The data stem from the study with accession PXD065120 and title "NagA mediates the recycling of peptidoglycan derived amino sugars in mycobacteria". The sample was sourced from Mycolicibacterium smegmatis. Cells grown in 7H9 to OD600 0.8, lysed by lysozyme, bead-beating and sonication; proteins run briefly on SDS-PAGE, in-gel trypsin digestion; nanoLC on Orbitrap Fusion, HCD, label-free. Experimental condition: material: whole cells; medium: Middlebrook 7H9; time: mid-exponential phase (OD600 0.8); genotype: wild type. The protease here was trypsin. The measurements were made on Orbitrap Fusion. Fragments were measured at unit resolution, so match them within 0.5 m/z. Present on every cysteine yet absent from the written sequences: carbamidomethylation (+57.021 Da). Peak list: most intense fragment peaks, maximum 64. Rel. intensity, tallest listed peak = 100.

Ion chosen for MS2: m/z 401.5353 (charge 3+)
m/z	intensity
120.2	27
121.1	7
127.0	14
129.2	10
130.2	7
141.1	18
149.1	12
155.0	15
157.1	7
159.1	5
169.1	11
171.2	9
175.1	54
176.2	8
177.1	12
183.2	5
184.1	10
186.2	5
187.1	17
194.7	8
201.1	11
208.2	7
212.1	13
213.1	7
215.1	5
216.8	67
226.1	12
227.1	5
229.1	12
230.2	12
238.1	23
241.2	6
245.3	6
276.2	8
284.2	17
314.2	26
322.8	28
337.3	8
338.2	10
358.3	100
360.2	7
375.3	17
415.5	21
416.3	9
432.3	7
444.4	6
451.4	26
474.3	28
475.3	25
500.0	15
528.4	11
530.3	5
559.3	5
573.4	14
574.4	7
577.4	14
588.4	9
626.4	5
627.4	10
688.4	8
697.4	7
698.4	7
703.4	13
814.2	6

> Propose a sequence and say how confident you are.
FGPADAPDTRR
Confidence in the match: 0.99
Other candidates: -

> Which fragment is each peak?
175.1: y1; 177.1: a2; 187.1: b2-H2O or b4^2+; 216.8: y3^2+; 284.2: b3-H2O; 322.8: y5^2+; 358.3: y6^2+; 432.3: y3; 451.4: y8^2+; 500.0: y9^2+; 528.4: y10^2+; 530.3: y4-NH3; 559.3: b6; 626.4: y5-H2O; 697.4: y6-H2O

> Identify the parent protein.
Phosphoribosylformylglycinamidine synthase subunit PurL (purL, I7GEW9), residues 151 to 161.

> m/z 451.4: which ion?
Peak m/z 451.4 -> y8^2+: the last 8 residues (ADAPDTRR), charge 2+.